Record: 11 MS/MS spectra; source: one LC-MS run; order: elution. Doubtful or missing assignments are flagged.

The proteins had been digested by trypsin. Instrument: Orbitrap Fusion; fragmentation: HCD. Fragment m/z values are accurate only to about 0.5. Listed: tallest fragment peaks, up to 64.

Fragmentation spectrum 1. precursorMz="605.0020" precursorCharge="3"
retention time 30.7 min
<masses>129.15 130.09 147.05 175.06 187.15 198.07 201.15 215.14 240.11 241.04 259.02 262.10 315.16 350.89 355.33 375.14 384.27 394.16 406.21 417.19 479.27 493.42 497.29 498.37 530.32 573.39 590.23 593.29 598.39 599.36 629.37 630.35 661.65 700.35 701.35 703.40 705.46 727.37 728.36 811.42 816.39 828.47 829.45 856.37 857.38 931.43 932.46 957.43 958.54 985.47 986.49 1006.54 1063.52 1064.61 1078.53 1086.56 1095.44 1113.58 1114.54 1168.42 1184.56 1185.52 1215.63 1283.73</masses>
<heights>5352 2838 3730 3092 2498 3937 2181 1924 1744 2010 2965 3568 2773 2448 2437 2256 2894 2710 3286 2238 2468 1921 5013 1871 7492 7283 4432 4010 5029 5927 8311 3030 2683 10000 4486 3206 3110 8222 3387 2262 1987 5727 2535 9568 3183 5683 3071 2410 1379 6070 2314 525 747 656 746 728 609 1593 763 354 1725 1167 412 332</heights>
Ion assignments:
  147.05 y1+ +K
  417.19 y3+ +NR
  530.32 y4+ +L
  629.37 y5+ +V
  315.16 y5++
  700.35 y6+ +A
  350.89 y6++
  828.47 y7+ +Q
  957.43 y8+ +Q[+0.9840]
  1086.56 y9+ +E
  1215.63 y10+ +E
  384.27 b3+ +RLN
  497.29 b4+ +I
  598.39 b5+ +T
  727.37 b6+ +E
  856.37 b7+ +E
  985.47 b8+ +Q[+0.9840]
  493.42 b8++
  1113.58 b9+ +Q
  1184.56 b10+ +A
  593.29 b10++
  1283.73 b11+ +V
  811.42 y7-NH3+
  355.33 b6-H2O++
  1095.44 b9-H2O+
  129.15 a1+ or y1-H2O+
  479.27 y8++ or b4-H2O+
  498.37 b4+ isotope
  630.35 y5+ isotope
  701.35 y6+ isotope
  728.36 b6+ isotope
  829.45 y7+ isotope
  857.38 b7+ isotope
  958.54 y8+ isotope
  986.49 b8+ isotope
  1114.54 b9+ isotope
  1185.52 b10+ isotope
Best match: RLNITEEQ[+0.9840]QAVLNRK (95%)
Mass error: -0.7 ppm

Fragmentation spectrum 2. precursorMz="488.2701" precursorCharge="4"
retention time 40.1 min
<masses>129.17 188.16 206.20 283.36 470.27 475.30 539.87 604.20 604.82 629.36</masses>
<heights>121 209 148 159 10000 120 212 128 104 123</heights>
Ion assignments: no assignments
Best match: AERVHELN[+0.9840]EEIGKLLAK (35%)

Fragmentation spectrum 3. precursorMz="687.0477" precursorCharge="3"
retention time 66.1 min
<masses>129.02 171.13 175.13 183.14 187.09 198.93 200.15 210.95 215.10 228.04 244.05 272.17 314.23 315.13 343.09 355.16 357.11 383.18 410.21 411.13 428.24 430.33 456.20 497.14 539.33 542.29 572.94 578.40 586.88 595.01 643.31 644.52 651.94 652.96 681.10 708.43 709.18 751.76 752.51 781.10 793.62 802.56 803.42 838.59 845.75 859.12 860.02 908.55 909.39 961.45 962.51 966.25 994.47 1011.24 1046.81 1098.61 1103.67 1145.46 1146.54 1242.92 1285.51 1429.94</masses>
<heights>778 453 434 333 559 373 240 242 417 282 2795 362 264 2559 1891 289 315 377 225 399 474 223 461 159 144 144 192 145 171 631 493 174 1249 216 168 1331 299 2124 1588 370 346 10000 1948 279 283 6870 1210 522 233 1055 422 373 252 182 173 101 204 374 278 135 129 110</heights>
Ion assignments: no assignments
Best match: unknown

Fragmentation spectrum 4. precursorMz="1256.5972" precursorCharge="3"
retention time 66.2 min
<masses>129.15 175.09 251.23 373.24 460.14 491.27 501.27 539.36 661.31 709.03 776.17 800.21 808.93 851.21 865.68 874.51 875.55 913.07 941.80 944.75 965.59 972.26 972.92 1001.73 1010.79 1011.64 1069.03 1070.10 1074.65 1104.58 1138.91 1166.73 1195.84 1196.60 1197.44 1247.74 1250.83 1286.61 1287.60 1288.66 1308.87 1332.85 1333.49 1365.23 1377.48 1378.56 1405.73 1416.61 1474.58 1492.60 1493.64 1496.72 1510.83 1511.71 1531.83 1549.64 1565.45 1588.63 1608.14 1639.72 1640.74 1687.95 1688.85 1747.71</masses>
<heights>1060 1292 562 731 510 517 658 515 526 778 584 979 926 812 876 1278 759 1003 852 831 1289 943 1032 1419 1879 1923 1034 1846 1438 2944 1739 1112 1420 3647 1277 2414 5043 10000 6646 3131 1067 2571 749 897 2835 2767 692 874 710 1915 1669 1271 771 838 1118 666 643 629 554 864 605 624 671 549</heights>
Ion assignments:
  175.09 y1+ +R
  491.27 y4+ +NAM
  776.17 y7+ +TAI
  1104.58 y11+
  1377.48 y14+ +GTD
  1492.60 y15+ +N[+0.9840]
  913.07 y18++ +GFK
  1010.79 y20++ +PV
  1416.61 b13+
  709.03 b13++
  808.93 b15++ +LS
  1747.71 b16+ +M
  874.51 b16++
  972.92 b18++ +PV
  1138.91 b21++ +GFK
  1332.85 b25++
  1496.72 b29++
  1639.72 b32++ +TAI
  1474.58 y15-H2O+
  1511.71 b14-H2O+
  1588.63 a15+
  1074.65 b20++ or y31+++
  1250.83 precursor-H2O+++
  1378.56 y14+ isotope
  1493.64 y15+ isotope
Best match: TTESQTHREMASGLSMPVGFKN[+0.9840]GTDGSLATAINAMR (80%)

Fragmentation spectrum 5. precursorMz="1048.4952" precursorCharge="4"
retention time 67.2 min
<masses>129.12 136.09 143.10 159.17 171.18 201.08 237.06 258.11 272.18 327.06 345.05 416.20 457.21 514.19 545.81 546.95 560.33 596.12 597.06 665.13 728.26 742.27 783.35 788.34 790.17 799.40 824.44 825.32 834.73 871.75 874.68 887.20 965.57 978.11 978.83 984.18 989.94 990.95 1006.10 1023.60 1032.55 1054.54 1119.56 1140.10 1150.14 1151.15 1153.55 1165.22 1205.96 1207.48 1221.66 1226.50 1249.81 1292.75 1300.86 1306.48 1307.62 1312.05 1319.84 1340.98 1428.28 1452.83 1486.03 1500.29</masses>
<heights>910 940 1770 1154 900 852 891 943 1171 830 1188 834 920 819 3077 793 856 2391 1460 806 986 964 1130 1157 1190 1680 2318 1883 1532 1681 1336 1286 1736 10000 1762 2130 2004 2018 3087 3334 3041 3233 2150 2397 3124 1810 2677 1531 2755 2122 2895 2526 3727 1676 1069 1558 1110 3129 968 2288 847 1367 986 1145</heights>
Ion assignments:
  728.26 y6+
  799.40 y7+ +A
  545.81 y10++ +PGH
  1306.48 y12+ +DT
  1486.03 y27++
  990.95 y27+++
  1207.48 y33+++
  1226.50 y34+++ +G
  1312.05 y37+++ +GEA
  171.18 b2+ +VA
  258.11 b3+ +S
  742.27 b9+
  1221.66 b13+
  989.94 b20++
  1054.54 b21++ +E
  1205.96 b24++ +N[+0.9840]GM
  143.10 a2+
  416.20 a5+
  136.09 immonium Y
  1307.62 y12+ isotope
Best match: VASGEAGGITQHIGAYHVETEN[+0.9840]GMITFLDTPGHAAFTSM[+15.9949]R (60%) or VASGEAGGITQHIGAYHVETENGMITFLDTPGHAAFTSM[+15.9949]R with an M+1 precursor (5%)

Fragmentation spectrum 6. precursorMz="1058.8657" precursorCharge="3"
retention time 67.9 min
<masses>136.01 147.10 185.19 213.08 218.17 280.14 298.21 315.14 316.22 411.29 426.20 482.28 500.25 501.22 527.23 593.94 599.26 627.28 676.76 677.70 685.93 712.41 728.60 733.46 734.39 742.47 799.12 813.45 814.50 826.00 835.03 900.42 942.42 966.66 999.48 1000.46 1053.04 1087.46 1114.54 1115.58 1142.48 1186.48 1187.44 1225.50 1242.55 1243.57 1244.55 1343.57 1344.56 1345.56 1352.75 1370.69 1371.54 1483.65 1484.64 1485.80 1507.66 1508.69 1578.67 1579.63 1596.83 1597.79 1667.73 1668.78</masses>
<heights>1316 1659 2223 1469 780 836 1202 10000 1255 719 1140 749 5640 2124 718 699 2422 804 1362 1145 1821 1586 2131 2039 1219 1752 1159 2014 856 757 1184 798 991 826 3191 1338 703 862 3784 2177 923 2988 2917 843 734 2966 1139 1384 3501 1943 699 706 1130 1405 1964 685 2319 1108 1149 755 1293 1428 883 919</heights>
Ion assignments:
  147.10 y1+ +K
  218.17 y2+ +A
  315.14 y3+ +P
  500.25 y5+ +GQ
  599.26 y6+ +V
  712.41 y7+ +L
  813.45 y8+ +T
  942.42 y9+ +E
  999.48 y10+ +G
  1114.54 y11+ +D
  1243.57 y12+ +Q[+0.9840]
  1344.56 y13+ +T
  1507.66 y14+ +Y
  1578.67 y15+ +A
  213.08 b2+ +VL
  527.23 b5+ +ENA
  1186.48 b11+
  593.94 b11++
  1370.69 b13+ +PS
  685.93 b13++
  1483.65 b14+ +I
  742.47 b14++
  1596.83 b15+ +I
  799.12 b15++
  1667.73 b16+ +A
  966.66 b18++ +YT
  298.21 y3-NH3+
  426.20 y4-NH3+
  482.28 y5-H2O+
  1225.50 y12-H2O+
  185.19 a2+
  1087.46 y21-NH3++ or y21-H2O++
  1053.04 precursor-H2O+++
  136.01 immonium Y
  501.22 y5+ isotope
  814.50 y8+ isotope
  1000.46 y10+ isotope
  1115.58 y11+ isotope
  1244.55 y12+ isotope
  1345.56 y13+ isotope
  1508.69 y14+ isotope
  1579.63 y15+ isotope
  1597.79 b15+ isotope
  1668.78 b16+ isotope
Best match: VLENAEGDRTTPSIIAYTQ[+0.9840]DGETLVGQPAK (85%)
Mass error: +0.8 ppm

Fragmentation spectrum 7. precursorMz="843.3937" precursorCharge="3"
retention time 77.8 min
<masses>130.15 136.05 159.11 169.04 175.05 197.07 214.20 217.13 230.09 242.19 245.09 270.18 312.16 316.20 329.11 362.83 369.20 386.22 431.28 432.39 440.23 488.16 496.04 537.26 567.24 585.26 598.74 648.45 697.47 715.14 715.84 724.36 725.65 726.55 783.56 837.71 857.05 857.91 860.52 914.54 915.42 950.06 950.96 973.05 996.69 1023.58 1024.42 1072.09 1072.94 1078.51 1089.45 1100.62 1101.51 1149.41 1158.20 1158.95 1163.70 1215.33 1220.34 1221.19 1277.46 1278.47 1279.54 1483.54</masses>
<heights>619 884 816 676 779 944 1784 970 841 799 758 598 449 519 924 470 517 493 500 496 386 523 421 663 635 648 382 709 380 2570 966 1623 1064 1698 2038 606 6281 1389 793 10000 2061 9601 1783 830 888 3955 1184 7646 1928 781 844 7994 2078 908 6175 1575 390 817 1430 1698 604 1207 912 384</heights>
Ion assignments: no assignments
Best match: unidentified

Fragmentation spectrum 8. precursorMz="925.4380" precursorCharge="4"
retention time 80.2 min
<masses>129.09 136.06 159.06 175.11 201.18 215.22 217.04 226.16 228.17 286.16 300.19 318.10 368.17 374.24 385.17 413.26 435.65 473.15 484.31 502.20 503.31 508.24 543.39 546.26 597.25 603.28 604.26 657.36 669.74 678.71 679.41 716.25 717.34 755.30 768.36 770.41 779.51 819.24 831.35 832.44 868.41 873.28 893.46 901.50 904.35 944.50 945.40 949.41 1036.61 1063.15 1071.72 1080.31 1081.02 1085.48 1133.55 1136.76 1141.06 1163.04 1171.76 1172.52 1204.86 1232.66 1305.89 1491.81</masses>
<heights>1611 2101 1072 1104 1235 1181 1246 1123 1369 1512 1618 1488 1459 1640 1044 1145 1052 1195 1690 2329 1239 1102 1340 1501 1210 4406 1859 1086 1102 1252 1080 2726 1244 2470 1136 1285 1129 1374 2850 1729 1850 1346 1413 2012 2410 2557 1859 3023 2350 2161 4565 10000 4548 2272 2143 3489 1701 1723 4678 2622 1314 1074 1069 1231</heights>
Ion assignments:
  175.11 y1+ +R
  374.24 y4+ +AAG
  546.26 y6+ +GD
  603.28 y7+ +G
  716.25 y8+ +L
  831.35 y9+ +D
  944.50 y10+ +L
  679.41 y15++
  901.50 y19++
  1036.61 y22++ +GGR
  1071.72 y23++ +A
  1136.76 y24++ +E
  300.19 b3+ +ADL
  1085.48 b10+
  543.39 b10++
  657.36 b12++ +LD
  949.41 b18++
  286.16 y3-NH3+
  159.06 a2+
  1171.76 b22++ or y35+++
  604.26 y7+ isotope
  717.34 y8+ isotope
  832.44 y9+ isotope
  945.40 y10+ isotope
Best match: ADLMDRLQAALDNEAGGRPAM[+15.9949]EPGN[+0.9840]GSLDLGGDAAGR (55%) or ADLMDRLQAALDNEAGGRPAM[+15.9949]EPGNGSLDLGGDAAGR with an M+1 precursor (40%)

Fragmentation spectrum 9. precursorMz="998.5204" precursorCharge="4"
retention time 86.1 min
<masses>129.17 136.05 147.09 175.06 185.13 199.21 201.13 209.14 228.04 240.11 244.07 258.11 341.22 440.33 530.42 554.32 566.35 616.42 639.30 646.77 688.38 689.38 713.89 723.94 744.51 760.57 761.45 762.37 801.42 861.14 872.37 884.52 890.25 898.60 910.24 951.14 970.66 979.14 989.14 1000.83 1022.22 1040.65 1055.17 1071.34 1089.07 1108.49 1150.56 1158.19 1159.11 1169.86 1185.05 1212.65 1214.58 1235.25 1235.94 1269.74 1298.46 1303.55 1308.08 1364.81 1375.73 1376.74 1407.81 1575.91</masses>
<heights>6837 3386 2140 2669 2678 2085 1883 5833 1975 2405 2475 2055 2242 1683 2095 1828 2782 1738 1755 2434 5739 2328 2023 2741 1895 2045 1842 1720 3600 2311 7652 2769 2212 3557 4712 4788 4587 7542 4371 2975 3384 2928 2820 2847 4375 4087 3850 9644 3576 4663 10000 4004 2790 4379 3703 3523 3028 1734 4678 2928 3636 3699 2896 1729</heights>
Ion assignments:
  147.09 y1+ +K
  244.07 y2+ +P
  616.42 y5+ +LMK
  744.51 y6+ +Q
  801.42 y7+ +G
  1150.56 y10+ +SMM
  1376.74 y12+ +IL
  1235.94 y23++
  1407.81 y26++ +DLD
  1022.22 y28+++ +LH
  1089.07 y30+++ +VT
  1169.86 y32+++ +QD
  258.11 b2+ +KE
  1040.65 b9+
  646.77 b11++ +HD
  1158.19 b21++
  1308.08 b24++ +GQD
  1364.81 b25++ +I
  910.24 b25+++
  129.17 y1-H2O+
  240.11 b2-H2O+
Best match: KEIIQDVTLHDLDVAN[+0.9840]ARPQGGQDILSMMGQLMKPK (40%) or KEIIQDVTLHDLDVANARPQ[+0.9840]GGQDILSMMGQLMKPK (15%) or KEIIQDVTLHDLDVANARPQGGQDILSMMGQLMKPK with an M+1 precursor (10%) or KEIIQDVTLHDLDVANARPQGGQ[+0.9840]DILSMMGQLMKPK (10%)

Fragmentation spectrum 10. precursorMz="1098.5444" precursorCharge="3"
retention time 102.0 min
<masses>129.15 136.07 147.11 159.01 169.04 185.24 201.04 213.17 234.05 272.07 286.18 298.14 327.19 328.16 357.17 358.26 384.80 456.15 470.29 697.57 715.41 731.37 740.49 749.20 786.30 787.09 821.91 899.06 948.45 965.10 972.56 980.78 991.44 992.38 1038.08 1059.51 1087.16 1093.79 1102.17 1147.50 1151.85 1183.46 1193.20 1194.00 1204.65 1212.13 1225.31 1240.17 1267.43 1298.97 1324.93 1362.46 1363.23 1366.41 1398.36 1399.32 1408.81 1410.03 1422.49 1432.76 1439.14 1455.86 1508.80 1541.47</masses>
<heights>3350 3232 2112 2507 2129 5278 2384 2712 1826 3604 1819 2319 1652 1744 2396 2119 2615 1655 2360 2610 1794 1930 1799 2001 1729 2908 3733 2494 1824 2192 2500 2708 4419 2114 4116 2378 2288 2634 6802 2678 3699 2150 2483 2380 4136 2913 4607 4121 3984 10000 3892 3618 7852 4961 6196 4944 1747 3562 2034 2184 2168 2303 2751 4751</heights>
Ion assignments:
  272.07 y2+ +PR
  948.45 y8+
  1147.50 y10+ +AQ
  1151.85 y21++
  1225.31 y22++ +M[+15.9949]
  1298.97 y23++ +F
  1363.23 y24++ +Q
  1541.47 y28++
  213.17 b2+ +IV
  697.57 b7+
  991.44 b9+ +FM[+15.9949]
  731.37 y6-NH3+
  1059.51 y9-NH3+
  787.09 b15-H2O++
  185.24 a2+
  357.17 a4+
  470.29 a5+
  992.38 b9+ isotope
Best match: IVGDLAQFM[+15.9949]VQN[+0.9840]GLSRAEAEAQAEELSFPR (45%) or IVGDLAQFM[+15.9949]VQNGLSRAEAEAQAEELSFPR with an M+1 precursor (20%) or IVGDLAQFM[+15.9949]VQ[+0.9840]NGLSRAEAEAQAEELSFPR (15%) or IVGDLAQ[+0.9840]FM[+15.9949]VQNGLSRAEAEAQAEELSFPR (5%)

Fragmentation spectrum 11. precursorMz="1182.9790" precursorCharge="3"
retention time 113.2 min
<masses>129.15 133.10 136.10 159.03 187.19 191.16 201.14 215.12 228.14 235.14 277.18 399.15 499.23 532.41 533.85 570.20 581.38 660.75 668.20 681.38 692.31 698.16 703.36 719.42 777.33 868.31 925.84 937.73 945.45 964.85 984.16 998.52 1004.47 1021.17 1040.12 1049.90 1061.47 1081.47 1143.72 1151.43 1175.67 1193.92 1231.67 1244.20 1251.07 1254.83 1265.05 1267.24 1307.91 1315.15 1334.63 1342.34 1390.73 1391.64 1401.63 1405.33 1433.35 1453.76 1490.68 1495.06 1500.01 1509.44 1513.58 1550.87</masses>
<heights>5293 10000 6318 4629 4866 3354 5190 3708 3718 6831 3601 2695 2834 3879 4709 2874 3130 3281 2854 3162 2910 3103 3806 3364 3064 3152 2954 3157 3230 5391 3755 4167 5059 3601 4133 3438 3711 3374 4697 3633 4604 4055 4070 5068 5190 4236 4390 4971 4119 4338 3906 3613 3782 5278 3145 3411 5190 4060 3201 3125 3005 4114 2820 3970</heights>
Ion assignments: no assignments
Best match: none found